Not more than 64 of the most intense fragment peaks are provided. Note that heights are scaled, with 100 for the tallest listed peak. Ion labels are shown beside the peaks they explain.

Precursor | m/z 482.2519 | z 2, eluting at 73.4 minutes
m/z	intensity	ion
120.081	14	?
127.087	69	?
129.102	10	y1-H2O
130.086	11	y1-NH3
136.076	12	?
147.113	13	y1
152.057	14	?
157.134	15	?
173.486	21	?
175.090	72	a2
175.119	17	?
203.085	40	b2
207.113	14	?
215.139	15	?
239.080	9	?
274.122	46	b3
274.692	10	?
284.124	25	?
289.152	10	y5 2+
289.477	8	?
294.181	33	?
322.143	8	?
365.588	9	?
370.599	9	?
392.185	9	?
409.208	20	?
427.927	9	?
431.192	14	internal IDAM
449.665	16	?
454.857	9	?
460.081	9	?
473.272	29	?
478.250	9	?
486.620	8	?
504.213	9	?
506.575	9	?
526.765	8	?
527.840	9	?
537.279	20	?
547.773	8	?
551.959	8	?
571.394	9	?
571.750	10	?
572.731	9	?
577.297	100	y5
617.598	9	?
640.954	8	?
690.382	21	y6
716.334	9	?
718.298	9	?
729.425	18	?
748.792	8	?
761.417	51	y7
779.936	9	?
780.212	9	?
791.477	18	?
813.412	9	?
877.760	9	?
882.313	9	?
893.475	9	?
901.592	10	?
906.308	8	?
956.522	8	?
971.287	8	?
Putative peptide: MAAIIDAMK (85%)
Monoisotopic mass: 962.4929 Da; Error: -3.8 ppm; Protein match: Uncharacterized protein (CHLRE_09g395769v5, A0A2K3DEL0); Residues: 1917-1925; Measured neutral mass: 962.489 Da

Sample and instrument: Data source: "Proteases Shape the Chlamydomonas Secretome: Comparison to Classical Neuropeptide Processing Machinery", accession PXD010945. Species sampled: Chlamydomonas reinhardtii. Sample details: material: soluble secretome of mating gametes; extract: SDS-PAGE gel slice, tryptic digest. The digest was prepared with trypsin. For these measurements the instrument was Orbitrap Fusion.